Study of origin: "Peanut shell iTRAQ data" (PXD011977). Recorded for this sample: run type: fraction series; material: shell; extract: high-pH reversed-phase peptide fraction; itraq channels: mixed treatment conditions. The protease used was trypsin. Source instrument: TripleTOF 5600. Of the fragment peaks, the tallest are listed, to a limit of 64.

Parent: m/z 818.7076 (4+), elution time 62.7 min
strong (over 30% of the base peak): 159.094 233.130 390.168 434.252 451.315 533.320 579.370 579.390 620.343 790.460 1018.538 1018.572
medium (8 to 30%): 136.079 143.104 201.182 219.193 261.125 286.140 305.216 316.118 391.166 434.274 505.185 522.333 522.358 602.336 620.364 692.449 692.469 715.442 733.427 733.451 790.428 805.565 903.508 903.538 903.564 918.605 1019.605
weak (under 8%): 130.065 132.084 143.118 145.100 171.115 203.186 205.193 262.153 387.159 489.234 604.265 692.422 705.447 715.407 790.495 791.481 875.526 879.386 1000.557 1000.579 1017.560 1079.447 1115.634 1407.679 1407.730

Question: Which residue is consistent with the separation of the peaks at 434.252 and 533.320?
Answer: For a gap of 99.068, the match is valine (V), with residue mass 99.068.

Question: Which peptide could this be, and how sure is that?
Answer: [iTRAQ8plex]-EVSIGIDPYEVFQDAEWALLIGAK[iTRAQ8plex] (prob. 99%)

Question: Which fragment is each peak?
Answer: 451.32 (y1), 522.36 (y2), 579.37 (y3), 692.47 (y4), 434.25 (b1), 533.32 (b2), 620.36 (b3), 733.45 (b4), 790.46 (b5), 903.54 (b6), 1018.57 (b7), 1115.63 (b8), 1407.73 (b10), 602.34 (b3-18), 715.44 (b4-18), 1000.56 (b7-18), 705.45 (a4), 233.13 (internal PY-28), 261.13 (internal PY), 286.14 (internal GID), 390.17 (internal PYE), 489.23 (internal IDPY), 159.09 (imm. W)

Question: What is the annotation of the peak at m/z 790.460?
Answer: At m/z 790.460 the ion is b5, which denotes the first 5 residues (EVSIG), charge 1+.

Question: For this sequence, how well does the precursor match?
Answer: The computed m/z is 818.6982; the error is therefore +11.5 ppm.